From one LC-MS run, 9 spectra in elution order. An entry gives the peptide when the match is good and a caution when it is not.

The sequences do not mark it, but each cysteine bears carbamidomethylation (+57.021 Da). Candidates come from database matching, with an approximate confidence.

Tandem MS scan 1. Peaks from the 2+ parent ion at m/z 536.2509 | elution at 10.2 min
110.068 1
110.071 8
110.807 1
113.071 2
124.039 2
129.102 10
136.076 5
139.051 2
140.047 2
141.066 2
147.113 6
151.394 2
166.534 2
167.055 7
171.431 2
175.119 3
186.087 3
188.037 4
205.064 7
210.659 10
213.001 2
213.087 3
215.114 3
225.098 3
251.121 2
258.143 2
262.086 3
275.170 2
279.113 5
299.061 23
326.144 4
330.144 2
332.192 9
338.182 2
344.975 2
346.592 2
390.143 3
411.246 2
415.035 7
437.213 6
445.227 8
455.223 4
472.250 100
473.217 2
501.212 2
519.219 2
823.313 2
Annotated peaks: -
Rank 1: no reliable match

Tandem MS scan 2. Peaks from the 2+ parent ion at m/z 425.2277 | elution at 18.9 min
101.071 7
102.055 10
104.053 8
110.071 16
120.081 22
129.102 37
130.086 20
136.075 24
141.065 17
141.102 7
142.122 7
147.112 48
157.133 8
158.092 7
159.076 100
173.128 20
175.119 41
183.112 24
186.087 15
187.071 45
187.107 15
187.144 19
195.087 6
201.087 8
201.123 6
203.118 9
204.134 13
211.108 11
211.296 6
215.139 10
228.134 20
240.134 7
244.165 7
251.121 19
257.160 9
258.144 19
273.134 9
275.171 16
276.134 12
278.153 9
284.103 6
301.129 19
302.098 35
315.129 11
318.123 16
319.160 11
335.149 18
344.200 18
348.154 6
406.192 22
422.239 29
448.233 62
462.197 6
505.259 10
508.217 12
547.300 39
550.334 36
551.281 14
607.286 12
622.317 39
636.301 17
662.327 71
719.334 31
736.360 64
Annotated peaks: 147.112 = y1 +K | 275.171 = y2 +Q | 422.239 = y3 +F | 551.281 = y4 +E | 622.317 = y5 +A | 736.360 = y6 +N | 228.134 = b2 +LN | 129.102 = y1-H2O | 130.086 = y1-NH3 | 257.160 = y2-H2O | 258.144 = y2-NH3 | 719.334 = y6-NH3 | 211.108 = b2-NH3 | 315.129 = int(NAE) | 348.154 = int(AEF) | 462.197 = int(NAEF) | 101.071 = imm(Q) | 102.055 = imm(E) | 120.081 = imm(F)
Rank 1: LNAEFQK
ID confidence: 75%
Lower-ranked matches: INAEFQK (confidence 20%)
Probable co-eluting peptide: DADVICR [z=2] - 175.119 = y1 | 187.071 = b2 | 302.098 = b3 | 335.149 = y2 | 448.233 = y3 | 547.300 = y4 | 662.327 = y5

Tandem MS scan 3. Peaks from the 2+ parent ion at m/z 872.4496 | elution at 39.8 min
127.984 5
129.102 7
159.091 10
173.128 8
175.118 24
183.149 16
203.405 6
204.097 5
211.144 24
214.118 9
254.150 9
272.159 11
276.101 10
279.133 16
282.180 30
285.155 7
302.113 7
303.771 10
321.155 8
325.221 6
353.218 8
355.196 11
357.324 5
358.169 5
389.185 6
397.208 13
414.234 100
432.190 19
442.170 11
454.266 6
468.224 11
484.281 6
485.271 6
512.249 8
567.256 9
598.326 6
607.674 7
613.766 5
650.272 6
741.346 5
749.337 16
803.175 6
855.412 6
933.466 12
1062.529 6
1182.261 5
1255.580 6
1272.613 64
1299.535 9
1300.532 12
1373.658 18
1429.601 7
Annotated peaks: 175.118 = y1 +R | 650.272 = y6 | 749.337 = y7 +V | 933.466 = y9 +AI | 1272.613 = y13 | 1373.658 = y14 +T | 272.159 = b3 +VAT | 1255.580 = y13-NH3 | 254.150 = b3-H2O | 353.218 = b4-H2O | 454.266 = b5-H2O
Rank 1: VATVTPNGAAIVSGSEDR
ID confidence: 90%
Bonds covered: 7 of 17
Residues the ladder does not order: V1-T3, P6-A9, A10-I11, S13-D17

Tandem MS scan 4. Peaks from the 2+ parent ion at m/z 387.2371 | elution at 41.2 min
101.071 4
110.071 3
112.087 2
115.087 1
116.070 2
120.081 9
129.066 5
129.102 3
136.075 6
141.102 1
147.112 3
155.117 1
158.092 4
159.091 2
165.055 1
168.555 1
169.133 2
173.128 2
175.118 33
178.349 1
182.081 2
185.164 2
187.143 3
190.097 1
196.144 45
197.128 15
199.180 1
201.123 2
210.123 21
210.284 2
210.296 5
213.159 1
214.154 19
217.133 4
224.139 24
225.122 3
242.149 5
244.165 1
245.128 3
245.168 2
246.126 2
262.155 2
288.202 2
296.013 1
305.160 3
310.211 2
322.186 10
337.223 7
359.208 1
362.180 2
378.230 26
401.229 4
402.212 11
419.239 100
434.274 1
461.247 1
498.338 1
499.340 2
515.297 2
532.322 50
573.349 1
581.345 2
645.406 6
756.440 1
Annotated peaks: -
Rank 1: no reliable match

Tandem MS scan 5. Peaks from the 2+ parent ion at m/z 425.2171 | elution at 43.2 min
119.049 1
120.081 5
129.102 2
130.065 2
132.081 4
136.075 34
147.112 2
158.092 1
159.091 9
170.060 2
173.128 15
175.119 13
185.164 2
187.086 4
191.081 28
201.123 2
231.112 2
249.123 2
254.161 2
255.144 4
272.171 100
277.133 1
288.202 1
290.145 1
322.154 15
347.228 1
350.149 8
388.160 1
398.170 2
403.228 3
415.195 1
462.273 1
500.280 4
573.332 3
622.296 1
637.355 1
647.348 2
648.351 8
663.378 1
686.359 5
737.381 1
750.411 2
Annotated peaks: -
Rank 1: not identified

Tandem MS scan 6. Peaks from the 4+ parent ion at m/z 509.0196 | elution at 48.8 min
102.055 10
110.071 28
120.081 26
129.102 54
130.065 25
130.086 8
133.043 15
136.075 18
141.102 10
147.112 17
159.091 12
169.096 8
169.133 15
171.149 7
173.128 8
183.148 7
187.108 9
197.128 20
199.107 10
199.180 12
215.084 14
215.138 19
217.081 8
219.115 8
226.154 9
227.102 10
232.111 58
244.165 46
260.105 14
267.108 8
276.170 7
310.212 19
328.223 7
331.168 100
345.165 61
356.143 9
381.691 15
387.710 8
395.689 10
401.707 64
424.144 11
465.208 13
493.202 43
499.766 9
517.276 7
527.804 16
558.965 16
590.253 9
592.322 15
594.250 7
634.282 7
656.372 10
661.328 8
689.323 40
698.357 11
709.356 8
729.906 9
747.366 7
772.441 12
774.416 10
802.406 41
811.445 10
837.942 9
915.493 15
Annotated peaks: -
Rank 1: unassigned

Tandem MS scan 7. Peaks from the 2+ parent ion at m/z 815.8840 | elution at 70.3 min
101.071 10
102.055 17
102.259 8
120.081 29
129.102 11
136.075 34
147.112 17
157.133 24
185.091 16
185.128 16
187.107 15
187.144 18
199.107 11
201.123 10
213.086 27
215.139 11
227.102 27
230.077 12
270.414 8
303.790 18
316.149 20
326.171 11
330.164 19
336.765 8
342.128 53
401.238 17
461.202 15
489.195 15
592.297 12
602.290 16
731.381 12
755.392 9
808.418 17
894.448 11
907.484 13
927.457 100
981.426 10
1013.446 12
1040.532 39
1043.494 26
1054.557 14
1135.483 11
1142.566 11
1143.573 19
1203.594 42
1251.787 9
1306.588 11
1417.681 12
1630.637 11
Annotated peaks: 147.112 = y1 +K | 1043.494 = y8 | 1142.566 = y9 +V | 213.086 = b2 +DP | 342.128 = b3 +E | 489.195 = b4 +F | 129.102 = y1-H2O | 185.091 = a2 | 461.202 = a4 | 101.071 = imm(Q) | 102.055 = imm(E) | 120.081 = imm(F) | 136.075 = imm(Y)
Rank 1: DPEFVFYDQLETK
ID confidence: 75%

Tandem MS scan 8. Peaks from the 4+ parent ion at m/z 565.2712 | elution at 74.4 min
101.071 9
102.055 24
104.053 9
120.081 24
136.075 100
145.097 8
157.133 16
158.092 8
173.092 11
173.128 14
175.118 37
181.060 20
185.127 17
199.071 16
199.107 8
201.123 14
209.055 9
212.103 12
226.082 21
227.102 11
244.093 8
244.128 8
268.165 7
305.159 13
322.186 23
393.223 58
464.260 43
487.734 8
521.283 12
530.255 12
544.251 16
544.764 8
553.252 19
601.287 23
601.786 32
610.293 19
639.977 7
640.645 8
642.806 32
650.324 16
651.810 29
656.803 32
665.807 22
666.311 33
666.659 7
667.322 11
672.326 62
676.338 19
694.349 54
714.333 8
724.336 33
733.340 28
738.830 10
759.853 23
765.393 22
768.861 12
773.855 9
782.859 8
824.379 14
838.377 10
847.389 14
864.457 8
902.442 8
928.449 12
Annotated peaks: -
Rank 1: no reliable match

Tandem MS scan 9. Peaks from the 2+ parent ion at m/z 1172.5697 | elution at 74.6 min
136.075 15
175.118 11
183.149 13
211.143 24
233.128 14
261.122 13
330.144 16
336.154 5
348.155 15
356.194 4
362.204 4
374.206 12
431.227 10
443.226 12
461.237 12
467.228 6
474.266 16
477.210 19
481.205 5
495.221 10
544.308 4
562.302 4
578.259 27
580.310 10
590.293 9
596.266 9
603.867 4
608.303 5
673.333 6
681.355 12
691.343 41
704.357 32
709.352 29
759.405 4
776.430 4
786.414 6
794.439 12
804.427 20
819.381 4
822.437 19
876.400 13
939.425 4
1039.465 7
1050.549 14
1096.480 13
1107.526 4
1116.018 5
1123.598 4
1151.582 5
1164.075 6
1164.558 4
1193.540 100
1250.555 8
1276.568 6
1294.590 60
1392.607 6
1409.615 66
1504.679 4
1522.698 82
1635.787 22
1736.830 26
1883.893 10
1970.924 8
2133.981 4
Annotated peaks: -
Rank 1: no confident match

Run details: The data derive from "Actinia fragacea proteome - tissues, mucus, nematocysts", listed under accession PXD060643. The biological material was derived from Actinia fragacea. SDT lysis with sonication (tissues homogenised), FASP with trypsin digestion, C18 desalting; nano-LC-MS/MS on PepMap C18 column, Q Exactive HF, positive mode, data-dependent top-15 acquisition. The sample: material: nematocysts; extract: SDT buffer protein extract, trypsin digest. The enzyme used for digestion was trypsin. Instrument for these spectra: Q Exactive HF.